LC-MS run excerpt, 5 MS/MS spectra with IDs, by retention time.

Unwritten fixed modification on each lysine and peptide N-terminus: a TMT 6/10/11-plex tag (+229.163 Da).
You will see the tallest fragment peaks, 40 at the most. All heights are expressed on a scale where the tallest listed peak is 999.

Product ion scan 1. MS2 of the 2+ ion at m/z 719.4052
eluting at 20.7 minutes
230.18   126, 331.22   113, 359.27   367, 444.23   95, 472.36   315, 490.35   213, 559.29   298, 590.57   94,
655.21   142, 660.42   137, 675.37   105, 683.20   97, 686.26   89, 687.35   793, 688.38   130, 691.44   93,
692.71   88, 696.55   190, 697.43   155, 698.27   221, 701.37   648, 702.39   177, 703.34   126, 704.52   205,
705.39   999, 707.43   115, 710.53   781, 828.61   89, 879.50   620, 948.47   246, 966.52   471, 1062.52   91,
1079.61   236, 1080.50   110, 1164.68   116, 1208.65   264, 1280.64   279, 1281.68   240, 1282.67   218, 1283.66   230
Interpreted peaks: [(710.53, "prec-H2O++"), (879.50, "y5"), (966.52, "y6"), (359.27, "b1"), (472.36, "b2 or y2-H2O"), (559.29, "b3"), (948.47, "b6"), (1079.61, "y7"), (490.35, "y2"), (331.22, "a1"), (1080.50, "y7 iso1"), (444.23, "a2"), (1062.52, "b7")]
Leading candidate: EISPYENK [confident]
Modifications: only the fixed ones; Formula: C59[13C]8H106N12[15N]2O20; Precursor error: +2.9 ppm; Bonds covered: 5 of 7; From protein: Outer kinetochore KNL1 complex subunit KNL1 (KNL1, Q8NG31); Organism: Homo sapiens; Observed mass: 1436.796 Da; Residues whose order the peaks leave open: P4-E6

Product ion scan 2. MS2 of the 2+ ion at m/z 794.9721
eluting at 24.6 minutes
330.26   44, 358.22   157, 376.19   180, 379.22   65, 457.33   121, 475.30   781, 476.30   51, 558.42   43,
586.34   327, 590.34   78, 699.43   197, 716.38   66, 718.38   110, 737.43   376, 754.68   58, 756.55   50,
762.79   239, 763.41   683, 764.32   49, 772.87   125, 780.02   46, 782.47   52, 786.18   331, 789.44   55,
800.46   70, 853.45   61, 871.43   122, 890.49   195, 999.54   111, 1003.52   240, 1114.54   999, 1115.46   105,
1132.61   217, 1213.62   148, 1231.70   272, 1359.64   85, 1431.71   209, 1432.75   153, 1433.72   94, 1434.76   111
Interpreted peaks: [(1114.54, "b8"), (475.30, "y2"), (786.18, "prec-H2O++"), (586.34, "b3"), (1231.70, "y9"), (1003.52, "y7"), (1132.61, "y8"), (699.43, "b4"), (890.49, "y6"), (376.19, "y1"), (358.22, "b1"), (1213.62, "b9"), (871.43, "b6"), (457.33, "b2 or y2-H2O"), (999.54, "b7"), (718.38, "y4"), (1115.46, "b8 iso1"), (590.34, "y3"), (800.46, "b5"), (853.45, "b6-H2O"), (789.44, "y5"), (782.47, "b5-H2O"), (476.30, "y2 iso1"), (330.26, "a1")]
Leading candidate: QVELTAQDVK [confident]
Modifications: only the fixed ones; Formula: C64[13C]8H123N15[15N]2O22; Precursor error: +3.7 ppm; Bonds covered: 9 of 9; From protein: Nitric oxide-associated protein 1 (NOA1, Q8NC60); Organism: Homo sapiens; Observed mass: 1587.930 Da; Residues whose order the peaks leave open: none

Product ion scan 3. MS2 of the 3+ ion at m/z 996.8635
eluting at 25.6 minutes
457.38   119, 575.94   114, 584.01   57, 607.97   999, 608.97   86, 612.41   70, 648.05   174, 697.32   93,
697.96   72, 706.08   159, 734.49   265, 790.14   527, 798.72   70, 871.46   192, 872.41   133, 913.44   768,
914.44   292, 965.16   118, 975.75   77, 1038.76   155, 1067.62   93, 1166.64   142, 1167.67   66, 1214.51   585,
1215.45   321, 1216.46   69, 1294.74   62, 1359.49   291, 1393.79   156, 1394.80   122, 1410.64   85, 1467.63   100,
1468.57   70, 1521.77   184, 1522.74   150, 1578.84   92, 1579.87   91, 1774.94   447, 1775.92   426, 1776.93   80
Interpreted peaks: [(607.97, "y11++"), (913.44, "y8"), (1214.51, "y11"), (790.14, "b16++"), (1774.94, "b18"), (1775.92, "b18 iso1"), (1215.45, "y11 iso1"), (914.44, "y8 iso1"), (1359.49, "b27++"), (734.49, "y14++"), (871.46, "b8"), (1521.77, "b15"), (648.05, "b13++"), (706.08, "y13++"), (1393.79, "b14"), (1038.76, "b21++"), (1522.74, "b15 iso1"), (1166.64, "b11"), (872.41, "b8 iso1"), (1394.80, "b14 iso1"), (457.38, "y8++"), (965.16, "b20++"), (1467.63, "y14"), (697.32, "b14++"), (1067.62, "b10"), (1578.84, "b16"), (1579.87, "b16 iso1"), (1410.64, "y13"), (1468.57, "y14 iso1"), (612.41, "b12++"), (798.72, "y15++"), (1167.67, "b11 iso1"), (1294.74, "b13"), (584.01, "b11++")]
Leading candidate: AVQGGGATPVVGAVQGPVPGM(ox)PPM(ox)TQAPR [fairly confident]
Modifications: oxidation on M21 and oxidation on M24; Formula: C126[13C]4H215N36[15N]O39S2; Precursor error: +5.4 ppm; Bonds covered: 12 of 28; From protein: U1 small nuclear ribonucleoprotein A (SNRPA, P09012); Organism: Homo sapiens; Observed mass: 2987.569 Da; Residues whose order the peaks leave open: A1-T8, P9-V10, P17-V18, P19-G20, P22-A27, P28-R29

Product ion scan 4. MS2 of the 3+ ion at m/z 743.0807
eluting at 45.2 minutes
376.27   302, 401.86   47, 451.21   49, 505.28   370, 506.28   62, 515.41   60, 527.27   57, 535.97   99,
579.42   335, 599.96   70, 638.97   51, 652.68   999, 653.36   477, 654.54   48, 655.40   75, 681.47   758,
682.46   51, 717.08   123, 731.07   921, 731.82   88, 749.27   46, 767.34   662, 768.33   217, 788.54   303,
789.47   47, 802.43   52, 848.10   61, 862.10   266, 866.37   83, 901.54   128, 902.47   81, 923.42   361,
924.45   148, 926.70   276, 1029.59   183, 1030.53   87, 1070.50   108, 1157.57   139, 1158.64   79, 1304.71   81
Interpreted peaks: [(652.68, "b9++"), (731.07, "b11++"), (681.47, "b10++"), (767.34, "y4"), (505.28, "y2"), (923.42, "y6"), (579.42, "b8++"), (788.54, "b12++"), (376.27, "y1"), (926.70, "b14++"), (862.10, "b13++"), (768.33, "y4 iso1"), (1029.59, "b7"), (924.45, "y6 iso1"), (1157.57, "b8"), (901.54, "b6"), (1070.50, "y7"), (535.97, "y7++"), (1030.53, "b7 iso1"), (866.37, "y5"), (1304.71, "b9"), (902.47, "b6 iso1"), (1158.64, "b8 iso1"), (655.40, "b4"), (599.96, "y8++"), (515.41, "b7++"), (802.43, "b5"), (451.21, "b6++"), (401.86, "b5++")]
Leading candidate: ALLQM(ox)VQQFGVDFEK [confident]
Modifications: oxidation on M5; Formula: C96[13C]8H165N21[15N]2O28S; Precursor error: +3.5 ppm; Bonds covered: 11 of 14; From protein: Dynamin-2 (DNM2, P50570); Organism: Homo sapiens; Observed mass: 2226.220 Da; Residues whose order the peaks leave open: A1-Q4

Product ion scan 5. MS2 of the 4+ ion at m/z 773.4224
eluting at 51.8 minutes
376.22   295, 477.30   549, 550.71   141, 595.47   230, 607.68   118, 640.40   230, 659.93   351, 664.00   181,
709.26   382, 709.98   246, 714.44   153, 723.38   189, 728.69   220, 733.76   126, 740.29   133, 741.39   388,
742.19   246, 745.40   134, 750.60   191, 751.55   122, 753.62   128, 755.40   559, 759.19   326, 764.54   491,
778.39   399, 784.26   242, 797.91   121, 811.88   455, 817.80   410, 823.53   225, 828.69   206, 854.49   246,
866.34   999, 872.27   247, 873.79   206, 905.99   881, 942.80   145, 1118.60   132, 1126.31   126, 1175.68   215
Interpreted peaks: [(477.30, "y2"), (741.39, "y4"), (709.26, "b11++"), (759.19, "b12++"), (376.22, "y1"), (595.47, "b9++"), (640.40, "y3"), (823.53, "b13++ or y5-NH3"), (1175.68, "b19++"), (873.79, "b14++"), (723.38, "y4-H2O or y10++"), (1118.60, "b8"), (1126.31, "b18++")]
Leading candidate: GILEYLTVAEVVETM(ox)EDLVTYTK [fairly confident]
Modifications: oxidation on M15; Formula: C134[13C]8H230N26[15N]2O45S; Precursor error: +3.4 ppm; Bonds covered: 10 of 22; From protein: Vinculin (VCL, P18206); Organism: Homo sapiens; Observed mass: 3089.660 Da; Residues whose order the peaks leave open: G1-V8, E10-V11, E13-T14, M15-L18

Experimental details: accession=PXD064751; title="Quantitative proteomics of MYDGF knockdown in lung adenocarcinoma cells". Sample origin: Homo sapiens. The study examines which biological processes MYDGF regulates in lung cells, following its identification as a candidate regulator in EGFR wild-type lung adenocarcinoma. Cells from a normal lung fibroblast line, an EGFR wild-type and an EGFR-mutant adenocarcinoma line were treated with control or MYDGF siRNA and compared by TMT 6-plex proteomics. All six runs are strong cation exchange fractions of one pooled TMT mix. The protein sample was treated with trypsin for digestion. MS/MS on Orbitrap Fusion Lumos, fragmentation by CID. Fragments were measured at unit resolution, so match them within 0.5 m/z.